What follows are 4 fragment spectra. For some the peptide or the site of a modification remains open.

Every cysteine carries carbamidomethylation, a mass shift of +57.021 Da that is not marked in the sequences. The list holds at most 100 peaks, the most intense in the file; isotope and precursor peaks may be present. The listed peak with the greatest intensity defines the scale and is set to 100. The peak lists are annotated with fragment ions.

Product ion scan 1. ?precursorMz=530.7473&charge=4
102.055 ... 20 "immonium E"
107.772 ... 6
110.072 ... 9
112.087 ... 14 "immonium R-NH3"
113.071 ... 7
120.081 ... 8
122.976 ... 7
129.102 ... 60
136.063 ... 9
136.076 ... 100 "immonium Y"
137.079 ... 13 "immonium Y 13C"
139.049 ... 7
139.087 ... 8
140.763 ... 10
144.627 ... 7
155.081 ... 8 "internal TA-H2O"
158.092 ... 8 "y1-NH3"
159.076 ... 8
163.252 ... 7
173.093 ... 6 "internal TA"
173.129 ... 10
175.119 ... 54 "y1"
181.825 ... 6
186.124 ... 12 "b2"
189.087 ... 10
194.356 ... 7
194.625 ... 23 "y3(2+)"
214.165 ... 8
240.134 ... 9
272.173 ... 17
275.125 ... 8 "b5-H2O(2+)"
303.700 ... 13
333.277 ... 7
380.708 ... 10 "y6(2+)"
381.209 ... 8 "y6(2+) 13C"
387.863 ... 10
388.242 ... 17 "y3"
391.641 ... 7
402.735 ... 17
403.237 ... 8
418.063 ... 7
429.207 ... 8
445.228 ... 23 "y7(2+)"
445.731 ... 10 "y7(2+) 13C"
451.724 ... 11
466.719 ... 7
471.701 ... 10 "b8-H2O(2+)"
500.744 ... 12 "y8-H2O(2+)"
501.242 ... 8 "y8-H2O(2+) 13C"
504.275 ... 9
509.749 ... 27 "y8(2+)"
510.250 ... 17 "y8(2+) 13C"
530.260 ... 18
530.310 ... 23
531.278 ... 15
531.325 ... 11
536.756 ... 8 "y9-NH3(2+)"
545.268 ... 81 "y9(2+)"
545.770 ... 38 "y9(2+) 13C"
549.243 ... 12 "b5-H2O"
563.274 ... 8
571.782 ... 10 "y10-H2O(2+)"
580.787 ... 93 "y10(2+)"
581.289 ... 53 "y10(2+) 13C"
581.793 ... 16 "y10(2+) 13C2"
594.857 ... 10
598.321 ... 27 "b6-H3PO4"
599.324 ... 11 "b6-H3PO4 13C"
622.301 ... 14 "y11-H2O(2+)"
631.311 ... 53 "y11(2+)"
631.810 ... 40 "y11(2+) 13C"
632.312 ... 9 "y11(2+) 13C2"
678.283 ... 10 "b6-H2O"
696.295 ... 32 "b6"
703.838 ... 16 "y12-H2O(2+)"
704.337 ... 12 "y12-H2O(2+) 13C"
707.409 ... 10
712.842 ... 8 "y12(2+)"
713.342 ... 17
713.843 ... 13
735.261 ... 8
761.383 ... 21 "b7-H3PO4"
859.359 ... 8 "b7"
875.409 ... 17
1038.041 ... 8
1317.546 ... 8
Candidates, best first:
* KGS[Phospho]ITEYTAAEEKEDGRR, more likely than not, 80%
* KGSIT[Phospho]EYTAAEEKEDGRR, less likely, 15%
Protein's organism: Homo sapiens | Measured neutral mass: 2118.960 Da

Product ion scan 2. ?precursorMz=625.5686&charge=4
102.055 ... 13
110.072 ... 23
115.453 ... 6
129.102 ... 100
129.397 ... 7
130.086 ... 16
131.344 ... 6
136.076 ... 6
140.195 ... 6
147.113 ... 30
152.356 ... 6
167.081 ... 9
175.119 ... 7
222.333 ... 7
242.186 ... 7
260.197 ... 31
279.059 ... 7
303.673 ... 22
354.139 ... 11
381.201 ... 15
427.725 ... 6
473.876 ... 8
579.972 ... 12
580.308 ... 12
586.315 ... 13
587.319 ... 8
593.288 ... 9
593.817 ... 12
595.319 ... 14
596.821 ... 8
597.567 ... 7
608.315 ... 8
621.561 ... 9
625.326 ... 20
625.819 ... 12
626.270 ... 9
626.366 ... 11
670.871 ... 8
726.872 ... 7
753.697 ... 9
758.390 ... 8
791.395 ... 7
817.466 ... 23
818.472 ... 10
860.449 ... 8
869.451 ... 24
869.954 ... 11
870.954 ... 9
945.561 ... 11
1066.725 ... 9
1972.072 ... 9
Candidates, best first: none found
Measured neutral mass: 2498.245 Da

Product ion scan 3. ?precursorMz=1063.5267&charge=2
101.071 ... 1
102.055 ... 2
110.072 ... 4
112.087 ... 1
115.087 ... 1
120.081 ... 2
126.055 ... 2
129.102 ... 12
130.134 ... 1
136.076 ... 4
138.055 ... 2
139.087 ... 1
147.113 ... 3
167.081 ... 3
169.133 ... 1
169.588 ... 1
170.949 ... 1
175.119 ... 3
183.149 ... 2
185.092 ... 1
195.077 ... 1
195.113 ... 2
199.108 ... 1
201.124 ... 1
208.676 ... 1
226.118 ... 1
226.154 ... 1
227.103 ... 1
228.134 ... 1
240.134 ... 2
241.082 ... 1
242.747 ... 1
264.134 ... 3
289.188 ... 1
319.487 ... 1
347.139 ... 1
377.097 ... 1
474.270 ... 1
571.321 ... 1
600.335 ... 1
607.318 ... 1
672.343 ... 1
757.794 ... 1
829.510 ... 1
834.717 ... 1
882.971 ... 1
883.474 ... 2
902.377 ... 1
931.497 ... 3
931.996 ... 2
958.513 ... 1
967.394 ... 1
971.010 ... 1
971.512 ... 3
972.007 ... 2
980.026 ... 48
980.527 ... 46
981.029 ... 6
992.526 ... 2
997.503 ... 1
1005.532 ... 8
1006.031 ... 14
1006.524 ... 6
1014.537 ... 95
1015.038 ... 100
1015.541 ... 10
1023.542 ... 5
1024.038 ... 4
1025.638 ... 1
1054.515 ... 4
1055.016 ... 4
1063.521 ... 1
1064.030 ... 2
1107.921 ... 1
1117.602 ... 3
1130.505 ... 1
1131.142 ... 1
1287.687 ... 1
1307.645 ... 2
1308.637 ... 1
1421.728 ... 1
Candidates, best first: no peptide assigned
Measured neutral mass: 2125.039 Da

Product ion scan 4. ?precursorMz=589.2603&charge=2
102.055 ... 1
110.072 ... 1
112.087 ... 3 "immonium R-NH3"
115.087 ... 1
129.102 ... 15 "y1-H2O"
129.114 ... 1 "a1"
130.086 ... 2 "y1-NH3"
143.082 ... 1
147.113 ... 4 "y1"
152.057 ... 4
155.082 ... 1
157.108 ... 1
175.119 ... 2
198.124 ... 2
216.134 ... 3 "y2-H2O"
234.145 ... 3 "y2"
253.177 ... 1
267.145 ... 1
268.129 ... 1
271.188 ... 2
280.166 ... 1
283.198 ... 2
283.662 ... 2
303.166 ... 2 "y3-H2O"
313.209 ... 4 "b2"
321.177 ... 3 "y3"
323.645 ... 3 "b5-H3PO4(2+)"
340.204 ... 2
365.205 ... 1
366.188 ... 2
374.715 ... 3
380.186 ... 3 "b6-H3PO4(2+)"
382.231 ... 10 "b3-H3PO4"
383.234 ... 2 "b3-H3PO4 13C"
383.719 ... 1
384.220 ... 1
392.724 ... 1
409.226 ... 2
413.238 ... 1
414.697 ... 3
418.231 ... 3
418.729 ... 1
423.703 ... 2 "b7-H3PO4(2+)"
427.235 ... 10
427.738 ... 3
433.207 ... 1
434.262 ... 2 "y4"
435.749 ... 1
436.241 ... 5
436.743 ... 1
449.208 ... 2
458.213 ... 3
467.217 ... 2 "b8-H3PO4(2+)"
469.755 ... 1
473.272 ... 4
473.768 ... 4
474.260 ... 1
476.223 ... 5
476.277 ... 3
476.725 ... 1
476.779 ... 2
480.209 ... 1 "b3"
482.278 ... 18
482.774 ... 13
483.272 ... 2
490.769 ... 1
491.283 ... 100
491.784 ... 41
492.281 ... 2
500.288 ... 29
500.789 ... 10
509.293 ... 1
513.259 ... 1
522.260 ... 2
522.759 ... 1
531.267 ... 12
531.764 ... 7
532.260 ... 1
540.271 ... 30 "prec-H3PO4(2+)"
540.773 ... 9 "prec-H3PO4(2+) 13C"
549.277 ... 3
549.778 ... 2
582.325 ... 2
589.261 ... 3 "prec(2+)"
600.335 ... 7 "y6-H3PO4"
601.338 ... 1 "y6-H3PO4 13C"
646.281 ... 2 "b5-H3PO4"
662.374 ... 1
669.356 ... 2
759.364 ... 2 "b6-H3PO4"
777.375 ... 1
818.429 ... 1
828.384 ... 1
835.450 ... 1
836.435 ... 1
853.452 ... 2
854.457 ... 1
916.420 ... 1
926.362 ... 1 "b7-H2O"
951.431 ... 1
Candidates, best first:
* RRS[Phospho]PS[Phospho]LSSK, almost certain, 99%
Mass error: +0.6 ppm | Share of listed intensity explained: 25% | Protein's organism: Homo sapiens | Measured neutral mass: 1176.506 Da

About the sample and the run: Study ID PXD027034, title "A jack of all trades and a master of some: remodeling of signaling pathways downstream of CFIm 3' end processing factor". Sample species: Homo sapiens. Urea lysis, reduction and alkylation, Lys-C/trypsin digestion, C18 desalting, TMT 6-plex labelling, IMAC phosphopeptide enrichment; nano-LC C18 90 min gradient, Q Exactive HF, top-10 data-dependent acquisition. Which instrument? Q Exactive HF.